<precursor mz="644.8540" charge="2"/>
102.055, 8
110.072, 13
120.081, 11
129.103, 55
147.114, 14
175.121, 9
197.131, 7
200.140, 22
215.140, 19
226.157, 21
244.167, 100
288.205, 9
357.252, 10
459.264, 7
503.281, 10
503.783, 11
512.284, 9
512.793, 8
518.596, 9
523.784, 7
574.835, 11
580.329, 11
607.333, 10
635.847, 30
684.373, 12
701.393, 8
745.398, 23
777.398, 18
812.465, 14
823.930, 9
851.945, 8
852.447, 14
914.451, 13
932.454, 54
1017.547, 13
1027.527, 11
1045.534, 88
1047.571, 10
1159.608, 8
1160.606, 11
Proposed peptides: {"EIEFRQELPK": "very high, 99%"}
Elemental formula: C58H93N15O18
Theoretical neutral mass: 1287.6823 Da
Error: +8.6 ppm
Share of listed intensity explained: 64%
Bonds covered: 6 of 9
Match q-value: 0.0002
Species: Acididesulfobacillus acetoxydans
Precursor neutral mass: 1287.693 Da
Annotation:
* 147.114 = y(1) +K
* 244.167 = y(2) +P
* 357.252 = y(3) +L
* 459.264 = y(7)++
* 523.784 = y(8)++ +E
* 580.329 = y(9)++ +I
* 932.454 = b(7)
* 1045.534 = b(8) +L
* 129.103 = y(1)-H2O
* 226.157 = y(2)-H2O
* 914.451 = b(7)-H2O
* 1027.527 = b(8)-H2O
* 102.055 = a(1)
* 215.140 = a(2)
* 1017.547 = a(8)
* 635.847 = parent-H2O++
* 120.081 = imm(F)

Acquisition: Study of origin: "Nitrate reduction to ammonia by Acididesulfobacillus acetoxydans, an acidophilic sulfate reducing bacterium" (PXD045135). Origin (species): Acididesulfobacillus acetoxydans. Conditions of this sample: strain: DSM 29876; material: cells; medium: anoxic basal medium with glycerol and yeast extract; time: mid-exponential phase; treatment: nitrate as electron acceptor (20 mM nitrate). The peptides result from digestion with trypsin. The instrument in this experiment was Orbitrap Exploris 480; ions were fragmented by HCD.